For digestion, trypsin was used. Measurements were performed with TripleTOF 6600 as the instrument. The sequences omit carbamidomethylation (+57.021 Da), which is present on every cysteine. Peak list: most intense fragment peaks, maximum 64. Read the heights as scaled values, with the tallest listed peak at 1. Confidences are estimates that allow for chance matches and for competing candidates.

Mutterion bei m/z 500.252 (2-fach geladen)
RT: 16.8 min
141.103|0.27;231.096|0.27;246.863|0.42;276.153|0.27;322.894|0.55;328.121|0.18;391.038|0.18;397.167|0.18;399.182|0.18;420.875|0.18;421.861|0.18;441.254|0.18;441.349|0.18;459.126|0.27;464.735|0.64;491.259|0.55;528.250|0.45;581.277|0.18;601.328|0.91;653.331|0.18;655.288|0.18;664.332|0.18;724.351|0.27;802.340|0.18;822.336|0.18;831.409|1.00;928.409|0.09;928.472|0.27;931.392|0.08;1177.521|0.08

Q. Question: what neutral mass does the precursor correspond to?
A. Using (m/z − 1.00728) × 2, the mass is 998.489 Da.

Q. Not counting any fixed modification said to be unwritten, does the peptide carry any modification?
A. No, none to report.

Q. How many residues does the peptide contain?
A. 9 amino acid residues.

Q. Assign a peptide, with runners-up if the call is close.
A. APTEPIDEK 98%

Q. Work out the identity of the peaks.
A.
141.10 a(2)
231.10 int TE
276.15 y(2)
399.18 b(4)
464.74 y(8)++
601.33 y(5)
724.35 b(7)
831.41 y(7)
928.47 y(8)

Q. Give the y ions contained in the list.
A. y2, y5, y7 and y8.

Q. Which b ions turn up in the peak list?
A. b4 and b7.

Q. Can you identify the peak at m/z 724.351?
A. m/z 724.351, ion b(7), the first 7 residues (APTEPID), charge 1+.